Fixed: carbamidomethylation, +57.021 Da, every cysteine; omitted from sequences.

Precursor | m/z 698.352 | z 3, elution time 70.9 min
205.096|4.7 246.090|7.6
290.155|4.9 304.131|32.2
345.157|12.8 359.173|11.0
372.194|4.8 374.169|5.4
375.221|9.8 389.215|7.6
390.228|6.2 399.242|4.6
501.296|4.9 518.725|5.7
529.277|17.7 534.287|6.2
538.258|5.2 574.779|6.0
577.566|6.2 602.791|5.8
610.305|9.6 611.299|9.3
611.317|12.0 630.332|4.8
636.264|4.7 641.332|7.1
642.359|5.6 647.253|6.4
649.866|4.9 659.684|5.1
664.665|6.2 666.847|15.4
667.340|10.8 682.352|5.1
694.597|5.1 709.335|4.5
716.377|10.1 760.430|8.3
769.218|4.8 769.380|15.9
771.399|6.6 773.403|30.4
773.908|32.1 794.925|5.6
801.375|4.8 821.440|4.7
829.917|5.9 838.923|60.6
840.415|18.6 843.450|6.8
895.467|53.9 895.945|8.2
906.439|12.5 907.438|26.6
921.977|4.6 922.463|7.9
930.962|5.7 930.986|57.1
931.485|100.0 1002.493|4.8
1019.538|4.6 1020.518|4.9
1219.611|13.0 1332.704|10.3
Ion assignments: y3 375.221; y5 641.332; y6 769.380; y7 906.439; y8 1019.538; y9++ 574.779; y10 1219.611; y10++ 610.305; y11 1332.704; y11++ 666.847; y12++ 716.377; y13++ 773.403; y14++ 838.923; y15++ 895.467; y16++ 930.986; b3 304.131; y8-NH3 1002.493; y14-H2O++ 829.917; y16-H2O++ 921.977; y16-NH3++ 922.463; MN internal 246.090; MNV internal 345.157; IMN internal 359.173; y13++ iso1 773.908; y16++ iso1 931.485
Putative peptide: TMAIMNVLAELHQEHDLK, probability 0.99
Modifications: none
Calculated monoisotopic mass: 2092.0445 Da
Share of listed intensity explained: 66%
Protein match: CCR4-NOT transcription complex subunit 1 (CNOT1, A5YKK6)
Organism: Homo sapiens
Precursor neutral mass: 2092.034 Da
Termini: one end was not made by the enzyme

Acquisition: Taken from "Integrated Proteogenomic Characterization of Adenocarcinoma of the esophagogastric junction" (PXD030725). Source species: Homo sapiens. Recorded for this sample: material: esophagogastric junction tissue. The digestion used trypsin. These spectra were measured on autoflex.